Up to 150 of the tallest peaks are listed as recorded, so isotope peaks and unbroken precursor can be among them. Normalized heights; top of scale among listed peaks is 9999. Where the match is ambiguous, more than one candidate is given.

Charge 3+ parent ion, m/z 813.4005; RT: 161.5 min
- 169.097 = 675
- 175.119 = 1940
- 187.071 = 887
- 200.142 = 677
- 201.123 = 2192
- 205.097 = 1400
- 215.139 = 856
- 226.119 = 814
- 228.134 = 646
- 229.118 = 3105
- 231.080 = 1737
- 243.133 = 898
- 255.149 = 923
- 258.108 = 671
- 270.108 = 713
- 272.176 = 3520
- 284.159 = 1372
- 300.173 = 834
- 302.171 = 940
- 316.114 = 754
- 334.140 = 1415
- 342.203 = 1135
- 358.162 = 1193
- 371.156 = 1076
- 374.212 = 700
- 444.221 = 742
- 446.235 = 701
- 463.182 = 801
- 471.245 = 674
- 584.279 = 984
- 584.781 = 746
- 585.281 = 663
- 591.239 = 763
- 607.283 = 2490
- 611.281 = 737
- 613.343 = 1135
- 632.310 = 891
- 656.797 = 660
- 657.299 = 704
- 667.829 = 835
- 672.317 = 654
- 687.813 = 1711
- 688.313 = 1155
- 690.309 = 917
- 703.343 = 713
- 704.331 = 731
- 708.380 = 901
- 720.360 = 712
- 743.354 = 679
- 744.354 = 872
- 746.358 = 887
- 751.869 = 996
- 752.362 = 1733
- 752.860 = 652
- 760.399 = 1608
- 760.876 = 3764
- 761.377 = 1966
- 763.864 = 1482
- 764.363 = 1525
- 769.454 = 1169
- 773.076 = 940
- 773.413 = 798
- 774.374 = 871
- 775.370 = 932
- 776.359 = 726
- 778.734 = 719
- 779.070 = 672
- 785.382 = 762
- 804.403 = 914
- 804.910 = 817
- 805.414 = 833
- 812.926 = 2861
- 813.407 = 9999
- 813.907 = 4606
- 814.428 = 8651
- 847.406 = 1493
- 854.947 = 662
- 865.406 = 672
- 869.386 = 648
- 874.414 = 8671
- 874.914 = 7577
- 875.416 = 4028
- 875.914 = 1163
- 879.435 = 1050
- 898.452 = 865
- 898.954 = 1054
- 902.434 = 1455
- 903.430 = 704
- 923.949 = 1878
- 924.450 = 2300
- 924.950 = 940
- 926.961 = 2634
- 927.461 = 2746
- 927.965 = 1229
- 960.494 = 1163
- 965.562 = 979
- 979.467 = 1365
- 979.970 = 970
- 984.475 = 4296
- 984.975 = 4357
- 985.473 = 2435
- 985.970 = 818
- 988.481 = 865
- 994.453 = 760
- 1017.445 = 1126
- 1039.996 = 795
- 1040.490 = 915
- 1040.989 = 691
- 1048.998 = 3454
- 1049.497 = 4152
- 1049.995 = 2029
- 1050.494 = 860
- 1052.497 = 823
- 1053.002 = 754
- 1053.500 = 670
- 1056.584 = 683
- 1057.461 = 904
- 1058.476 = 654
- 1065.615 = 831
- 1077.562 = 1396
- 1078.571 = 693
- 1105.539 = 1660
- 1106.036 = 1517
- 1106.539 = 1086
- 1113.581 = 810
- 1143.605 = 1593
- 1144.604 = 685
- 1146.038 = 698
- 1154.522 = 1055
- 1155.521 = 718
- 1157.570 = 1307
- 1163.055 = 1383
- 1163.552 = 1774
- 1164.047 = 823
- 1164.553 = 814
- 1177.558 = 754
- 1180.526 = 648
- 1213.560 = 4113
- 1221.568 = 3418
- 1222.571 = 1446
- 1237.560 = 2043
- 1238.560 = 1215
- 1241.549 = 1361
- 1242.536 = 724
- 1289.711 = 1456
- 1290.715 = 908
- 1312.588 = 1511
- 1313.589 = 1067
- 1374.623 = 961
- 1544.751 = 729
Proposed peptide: IDIEDGGIVTIASHDGAAAEEAQR
Est. probability: 99%
PTMs: none
Theoretical neutral mass: 2437.1721 Da
Backbone bonds with an ion: 15 of 23
Fragment annotation:
* 984.98 = y20^2 M+1
* 984.48 = y20^2
* 1049.50 = y21^2 M+1
* 1049.00 = y21^2
* 229.12 = b2
* 927.46 = y19^2 M+1
* 926.96 = y19^2
* 985.47 = y20^2 M+2
* 201.12 = a2
* 1050.00 = y21^2 M+2
* 175.12 = y1
* 1163.55 = y23^2 M+1
* 1105.54 = y22^2
* 764.36 = y15^2 M+1
* 1106.04 = y22^2 M+1
* 1312.59 = y13
* 763.86 = y15^2
* 902.43 = y9
* 1163.06 = y23^2
* 1241.55 = y12
* 927.97 = y19^2 M+2
* 358.16 = DIE internal
* 342.20 = b3
* 1106.54 = y22^2 M+2
* 1313.59 = y13 M+1
* 1154.52 = y11
* 898.95 = y18^2 M+1
* 1040.49 = y21-H2O^2 M+1
* 774.37 = y7
* 898.45 = y18^2
* 1050.49 = y21^2 M+3
* 1164.05 = y23^2 M+2
* 985.97 = y20^2 M+3
* 1164.55 = y23^2 M+3
* 1040.00 = y21-H2O^2
* 704.33 = y14-H2O^2
* 1155.52 = y11 M+1
* 703.34 = y6
* 903.43 = y9 M+1
* 657.30 = y13^2 M+1
* 374.21 = y3
* 1040.99 = y21-H2O^2 M+2
* 471.25 = b4
* 656.80 = y13^2
* 228.13 = GGI internal

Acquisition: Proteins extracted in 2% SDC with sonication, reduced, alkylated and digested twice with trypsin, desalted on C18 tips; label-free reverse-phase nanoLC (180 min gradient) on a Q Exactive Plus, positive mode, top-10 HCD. The sample: organism: Synechococcus; treatment: cyanophage infection. Digestion was done with trypsin. The data were collected using HCD fragmentation.